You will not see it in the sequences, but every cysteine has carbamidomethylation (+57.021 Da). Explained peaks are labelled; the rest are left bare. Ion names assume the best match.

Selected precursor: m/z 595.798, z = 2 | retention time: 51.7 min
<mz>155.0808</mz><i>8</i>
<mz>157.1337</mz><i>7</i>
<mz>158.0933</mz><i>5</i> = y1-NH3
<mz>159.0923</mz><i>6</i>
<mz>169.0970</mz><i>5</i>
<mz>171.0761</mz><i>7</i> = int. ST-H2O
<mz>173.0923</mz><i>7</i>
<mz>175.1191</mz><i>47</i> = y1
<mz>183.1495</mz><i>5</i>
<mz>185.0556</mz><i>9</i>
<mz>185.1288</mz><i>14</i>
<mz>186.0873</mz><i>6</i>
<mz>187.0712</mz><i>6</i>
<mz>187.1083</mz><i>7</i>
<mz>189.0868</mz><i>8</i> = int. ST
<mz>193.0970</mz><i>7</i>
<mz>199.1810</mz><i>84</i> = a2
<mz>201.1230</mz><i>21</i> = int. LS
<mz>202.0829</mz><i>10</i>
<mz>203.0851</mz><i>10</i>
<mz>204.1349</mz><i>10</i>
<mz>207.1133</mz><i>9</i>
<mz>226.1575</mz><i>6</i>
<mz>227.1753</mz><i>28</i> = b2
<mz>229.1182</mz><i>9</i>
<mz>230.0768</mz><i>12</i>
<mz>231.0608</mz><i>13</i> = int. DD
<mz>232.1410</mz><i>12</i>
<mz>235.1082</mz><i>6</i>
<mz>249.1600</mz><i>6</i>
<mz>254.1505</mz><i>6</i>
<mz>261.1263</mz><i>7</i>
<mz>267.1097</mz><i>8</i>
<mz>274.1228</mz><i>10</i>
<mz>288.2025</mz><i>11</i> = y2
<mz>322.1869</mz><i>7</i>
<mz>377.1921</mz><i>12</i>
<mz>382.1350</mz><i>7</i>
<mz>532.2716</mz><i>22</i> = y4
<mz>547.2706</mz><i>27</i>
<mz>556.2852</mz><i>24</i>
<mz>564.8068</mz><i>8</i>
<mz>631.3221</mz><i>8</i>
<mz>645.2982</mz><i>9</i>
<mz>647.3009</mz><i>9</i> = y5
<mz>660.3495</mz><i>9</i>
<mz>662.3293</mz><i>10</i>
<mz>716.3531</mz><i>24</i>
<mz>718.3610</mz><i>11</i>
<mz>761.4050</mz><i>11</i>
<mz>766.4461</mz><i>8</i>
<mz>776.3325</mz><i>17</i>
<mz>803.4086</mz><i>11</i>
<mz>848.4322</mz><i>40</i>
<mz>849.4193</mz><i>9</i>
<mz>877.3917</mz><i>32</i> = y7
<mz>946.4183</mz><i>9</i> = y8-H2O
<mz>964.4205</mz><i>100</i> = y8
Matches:
1. LLSTEDDEIR, probability 99%
Formula: C49H83N13O21 | Matched intensity: 46% | Stretches of unproven order: T4-E5, D7-E8

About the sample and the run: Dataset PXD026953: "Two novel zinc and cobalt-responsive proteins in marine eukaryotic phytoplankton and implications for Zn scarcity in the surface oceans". Sample conditions: organism: Thalassiosira pseudonana; strain: CCMP1335; material: whole cells; treatment: cobalt added (no zinc); time: log phase; medium: EDTA-buffered trace metal seawater medium. The proteins underwent trypsin digestion. Acquisition instrument: Q Exactive.